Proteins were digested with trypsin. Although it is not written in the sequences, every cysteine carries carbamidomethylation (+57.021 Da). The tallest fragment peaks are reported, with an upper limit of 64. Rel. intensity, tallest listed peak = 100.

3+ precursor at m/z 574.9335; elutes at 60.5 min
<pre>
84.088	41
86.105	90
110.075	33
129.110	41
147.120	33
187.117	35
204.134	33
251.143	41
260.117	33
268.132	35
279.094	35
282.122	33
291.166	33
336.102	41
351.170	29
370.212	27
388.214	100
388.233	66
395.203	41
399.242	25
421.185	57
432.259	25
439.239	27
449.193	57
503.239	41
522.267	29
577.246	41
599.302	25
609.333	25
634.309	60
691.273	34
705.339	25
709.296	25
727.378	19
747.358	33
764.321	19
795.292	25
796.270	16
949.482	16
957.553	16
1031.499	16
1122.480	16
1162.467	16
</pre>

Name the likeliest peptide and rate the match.
M[Oxidation]MGLQNADVIMDPSGK - 0.85; MM[Oxidation]GLQNADVIMDPSGK - 0.15
Localization is not certain.

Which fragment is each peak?
204.134 (y2), 291.166 (y3), 388.214 (y4), 503.239 (y5), 634.309 (y6), 747.358 (y7), 336.102 (b3), 449.193 (b4), 577.246 (b5), 691.273 (b6), 370.212 (y4-H2O), 421.185 (a4)

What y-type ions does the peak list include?
y2, y3, y4, y5, y6 and y7.